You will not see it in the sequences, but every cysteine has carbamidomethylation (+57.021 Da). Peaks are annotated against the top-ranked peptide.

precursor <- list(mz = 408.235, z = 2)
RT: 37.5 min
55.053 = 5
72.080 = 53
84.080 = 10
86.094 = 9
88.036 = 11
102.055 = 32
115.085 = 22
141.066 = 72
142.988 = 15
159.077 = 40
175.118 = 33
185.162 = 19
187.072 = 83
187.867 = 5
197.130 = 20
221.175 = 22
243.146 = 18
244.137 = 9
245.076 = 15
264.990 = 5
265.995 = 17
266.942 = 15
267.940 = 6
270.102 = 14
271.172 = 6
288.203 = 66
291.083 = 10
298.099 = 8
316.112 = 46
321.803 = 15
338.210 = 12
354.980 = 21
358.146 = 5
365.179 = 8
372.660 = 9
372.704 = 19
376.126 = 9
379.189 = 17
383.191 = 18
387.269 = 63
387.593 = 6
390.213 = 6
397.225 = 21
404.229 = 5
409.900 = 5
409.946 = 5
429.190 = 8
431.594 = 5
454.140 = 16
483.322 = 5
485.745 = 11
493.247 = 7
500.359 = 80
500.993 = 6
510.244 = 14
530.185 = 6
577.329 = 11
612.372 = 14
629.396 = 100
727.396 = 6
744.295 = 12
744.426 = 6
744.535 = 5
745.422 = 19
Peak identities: {"y1 +R": 175.118, "y2 +I": 288.203, "y3 +V": 387.269, "y4 +L": 500.359, "y5 +E": 629.396, "y6 +D": 744.426, "b2 +AD": 187.072, "b3 +E": 316.112, "b4 +L": 429.190, "y2-NH3": 271.172, "y4-NH3": 483.322, "y5-NH3": 612.372, "y6-NH3": 727.396, "b3-H2O": 298.099, "a2": 159.077, "internal DE": 245.076, "imm V": 72.080, "imm L/I": 86.094, "imm E": 102.055}
Proposed sequence: ADELVIR (99%)
Modifications: none; Molecular formula: C35H62N10O12; Bond coverage: 6 of 6; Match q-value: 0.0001; Source protein: Inosine-5'-monophosphate dehydrogenase (guaB, I3R435); Location: 101-107; Species: Haloferax mediterranei

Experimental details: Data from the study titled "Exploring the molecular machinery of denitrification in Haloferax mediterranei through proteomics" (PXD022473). Biological source: Haloferax mediterranei ATCC 33500. Conditions of this sample: strain: R-4 (ATCC 33500); material: membrane fraction (detergent micelles); genotype: wild type; treatment: anaerobic with 50 mM nitrate (denitrifying); time: 6 days anaerobic incubation; medium: 20% salt water with 0.5% yeast extract; extract: Triton X-100 solubilised membrane proteins; method: reversed-phase peptide LC, positive ESI QTOF, Auto MS/MS. Protein cleavage by trypsin. Note that fragmentation was by CID.